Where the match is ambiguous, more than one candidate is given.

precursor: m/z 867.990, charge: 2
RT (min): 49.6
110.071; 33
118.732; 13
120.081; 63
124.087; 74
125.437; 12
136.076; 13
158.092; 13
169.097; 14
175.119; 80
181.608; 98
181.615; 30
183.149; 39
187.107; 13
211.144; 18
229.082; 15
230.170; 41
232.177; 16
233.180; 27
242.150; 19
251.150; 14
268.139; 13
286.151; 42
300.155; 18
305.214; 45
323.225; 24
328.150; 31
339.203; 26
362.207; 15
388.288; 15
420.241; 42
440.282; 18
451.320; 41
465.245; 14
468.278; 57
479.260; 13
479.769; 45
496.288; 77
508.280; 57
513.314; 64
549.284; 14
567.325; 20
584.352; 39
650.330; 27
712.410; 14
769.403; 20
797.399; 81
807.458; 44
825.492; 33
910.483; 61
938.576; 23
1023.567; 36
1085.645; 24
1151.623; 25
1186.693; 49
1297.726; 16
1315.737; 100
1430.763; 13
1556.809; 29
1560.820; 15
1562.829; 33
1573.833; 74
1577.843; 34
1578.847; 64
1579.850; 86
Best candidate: [+304.2071]-DETFLLQAPLQR (prob. 99%)
Chemical formula: C72[13C]7H128N18[15N]2O23
Monoisotopic mass: 1733.9637 Da
Cleavages seen: 9 of 11
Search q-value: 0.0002
Protein match: Transcription initiation factor TFIID subunit 4 (TAF4, O00268)
Protein positions: 869-880
Species: Homo sapiens
Annotation:
175.119  y1
513.314  y4
584.352  y5
712.410  y6
825.492  y7
938.576  y8
1085.645  y9
1186.693  y10
1315.737  y11
420.241  b1
549.284  b2
650.330  b3
797.399  b4
910.483  b5
1023.567  b6
1151.623  b7
158.092  y1-NH3
286.151  y2-NH3
496.288  y4-NH3
567.325  y5-NH3
1297.726  y11-H2O
769.403  a4
169.097  AP internal
183.149  PL-CO internal
211.144  PL internal
242.150  LQ internal
339.203  PLQ internal
362.207  TFL internal
120.081  imm. F
305.214  intact tag

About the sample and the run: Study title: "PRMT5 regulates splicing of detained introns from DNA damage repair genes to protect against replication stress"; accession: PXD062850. This one is from Homo sapiens. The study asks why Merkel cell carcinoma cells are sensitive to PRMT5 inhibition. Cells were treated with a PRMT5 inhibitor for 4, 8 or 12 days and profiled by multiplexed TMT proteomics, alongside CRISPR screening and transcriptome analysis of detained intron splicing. Experimental condition: material: Merkel cell carcinoma cells. Protease for the digest: trypsin. Fragmentation: HCD; instrument: Orbitrap Eclipse.